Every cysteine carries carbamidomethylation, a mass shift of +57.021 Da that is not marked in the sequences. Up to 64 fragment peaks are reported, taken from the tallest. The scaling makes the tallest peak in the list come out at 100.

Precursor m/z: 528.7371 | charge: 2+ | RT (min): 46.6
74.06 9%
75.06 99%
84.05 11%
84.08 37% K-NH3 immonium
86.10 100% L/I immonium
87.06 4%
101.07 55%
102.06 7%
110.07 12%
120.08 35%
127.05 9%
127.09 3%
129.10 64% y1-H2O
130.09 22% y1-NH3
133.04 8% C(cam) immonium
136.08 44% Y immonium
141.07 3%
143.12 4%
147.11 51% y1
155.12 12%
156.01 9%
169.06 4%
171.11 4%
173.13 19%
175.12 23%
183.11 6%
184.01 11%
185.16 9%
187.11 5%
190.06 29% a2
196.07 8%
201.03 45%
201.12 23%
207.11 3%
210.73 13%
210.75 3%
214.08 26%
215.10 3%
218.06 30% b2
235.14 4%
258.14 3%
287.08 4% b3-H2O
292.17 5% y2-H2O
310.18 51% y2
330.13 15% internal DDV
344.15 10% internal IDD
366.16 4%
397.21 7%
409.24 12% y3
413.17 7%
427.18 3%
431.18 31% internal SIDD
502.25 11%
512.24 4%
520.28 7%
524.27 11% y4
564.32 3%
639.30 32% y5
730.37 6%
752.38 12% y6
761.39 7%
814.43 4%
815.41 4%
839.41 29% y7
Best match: GCSIDDVYK (0.99)
Mods: only the fixed ones; Matched intensity: 52%; Cleavages seen: 7 of 8; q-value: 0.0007

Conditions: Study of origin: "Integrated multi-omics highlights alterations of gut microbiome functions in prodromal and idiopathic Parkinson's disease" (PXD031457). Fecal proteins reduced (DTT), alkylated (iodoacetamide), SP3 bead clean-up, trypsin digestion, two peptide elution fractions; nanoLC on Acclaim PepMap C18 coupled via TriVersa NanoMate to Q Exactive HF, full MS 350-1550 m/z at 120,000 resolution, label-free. Sample conditions: organism: human gut metagenome; material: feces. Digestion of the proteins employed trypsin. Run on Q Exactive HF.